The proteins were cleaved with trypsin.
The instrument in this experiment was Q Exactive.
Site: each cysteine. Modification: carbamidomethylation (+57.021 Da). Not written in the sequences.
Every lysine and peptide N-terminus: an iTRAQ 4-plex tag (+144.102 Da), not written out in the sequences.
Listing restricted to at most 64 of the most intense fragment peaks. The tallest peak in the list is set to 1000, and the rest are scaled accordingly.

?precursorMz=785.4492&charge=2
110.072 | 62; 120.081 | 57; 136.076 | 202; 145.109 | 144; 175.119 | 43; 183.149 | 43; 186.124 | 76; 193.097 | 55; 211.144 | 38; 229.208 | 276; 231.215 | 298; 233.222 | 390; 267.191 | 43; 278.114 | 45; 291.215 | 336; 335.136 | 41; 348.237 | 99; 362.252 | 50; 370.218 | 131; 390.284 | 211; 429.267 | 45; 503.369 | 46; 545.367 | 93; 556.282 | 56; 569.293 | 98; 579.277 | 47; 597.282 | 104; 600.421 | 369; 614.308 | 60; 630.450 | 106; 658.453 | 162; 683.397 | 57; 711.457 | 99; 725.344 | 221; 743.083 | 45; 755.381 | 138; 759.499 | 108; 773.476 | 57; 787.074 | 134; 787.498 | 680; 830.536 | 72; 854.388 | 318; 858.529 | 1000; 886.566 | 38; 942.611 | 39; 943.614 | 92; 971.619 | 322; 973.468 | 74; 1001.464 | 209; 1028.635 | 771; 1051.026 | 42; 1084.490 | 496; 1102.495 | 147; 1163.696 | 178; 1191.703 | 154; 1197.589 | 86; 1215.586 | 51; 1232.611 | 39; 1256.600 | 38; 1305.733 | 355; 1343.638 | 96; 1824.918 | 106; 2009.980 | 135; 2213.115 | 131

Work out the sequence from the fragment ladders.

Precursor at m/z 785.4492 and 2+, hence neutral mass 1568.884 Da.

b fragments, read from the N-terminus, starting with one proton (1.007):
b2 545.367: +544.360 = possibly K(+144.10) + Q, after taking off the terminal +144.10
b3 658.453: +113.086 = L/I
b4 787.498: +129.045 = E
b5 858.529: +71.031 = A
b6 971.619: +113.090 = L/I
b7 1028.635: +57.016 = G
b8 1191.703: +163.068 = Y
b9 1305.733: +114.030 = N
From the last b ion to the whole peptide (MH+ - H2O): 246.15 = possibly F + V

What the steps support is {544.360}LEALGYN{246.15}; they leave the rest open. L is written for L/I.

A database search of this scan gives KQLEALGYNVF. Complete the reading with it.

544.360 Da is [+144.1021]-K[+144.1021]Q, whose residues add up to 544.358.
246.15 Da is VF, whose residues add up to 246.137.
The peptide's calculated mass is 1568.881 Da.

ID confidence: 0.98
Annotated peaks:
mz,ion
120.081,imm F
136.076,imm Y
145.109,tag ion
335.136,GYN internal
545.367,b2
630.450,a3
658.453,b3
759.499,a4
787.498,b4
830.536,a5
858.529,b5
971.619,b6
1028.635,b7
1191.703,b8
1305.733,b9